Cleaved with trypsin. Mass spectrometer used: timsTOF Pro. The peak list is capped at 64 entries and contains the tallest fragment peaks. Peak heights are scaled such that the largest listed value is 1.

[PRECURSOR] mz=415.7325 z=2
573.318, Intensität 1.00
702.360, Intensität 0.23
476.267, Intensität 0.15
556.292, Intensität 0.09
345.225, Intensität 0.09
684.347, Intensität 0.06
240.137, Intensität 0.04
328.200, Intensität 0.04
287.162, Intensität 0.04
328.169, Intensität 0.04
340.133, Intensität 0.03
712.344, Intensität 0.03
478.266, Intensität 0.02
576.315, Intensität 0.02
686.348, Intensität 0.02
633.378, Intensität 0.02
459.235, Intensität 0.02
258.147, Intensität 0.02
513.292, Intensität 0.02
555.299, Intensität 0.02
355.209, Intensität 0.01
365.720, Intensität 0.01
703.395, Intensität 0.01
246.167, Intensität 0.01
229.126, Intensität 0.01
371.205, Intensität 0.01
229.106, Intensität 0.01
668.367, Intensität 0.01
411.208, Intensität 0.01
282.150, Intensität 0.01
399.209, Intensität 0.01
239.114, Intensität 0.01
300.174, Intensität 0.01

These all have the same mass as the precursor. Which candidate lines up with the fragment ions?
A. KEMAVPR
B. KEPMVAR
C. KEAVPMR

Option B, KEPMVAR. Per candidate, the matched b and y ions number 4 for A, 6 for B and 4 for C.

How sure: firm
Annotated peaks: y3 +VAR at 345.23, y4 +M at 476.27, y5 +P at 573.32, y5^2 at 287.16, y6 +E at 702.36, b2 +KE at 258.15, y2-NH3 at 229.13, y3-NH3 at 328.20, y4-NH3 at 459.24, y5-NH3 at 556.29, y6-H2O at 684.35, b2-H2O at 240.14, internal-PMV at 328.17, internal-PMVA at 399.21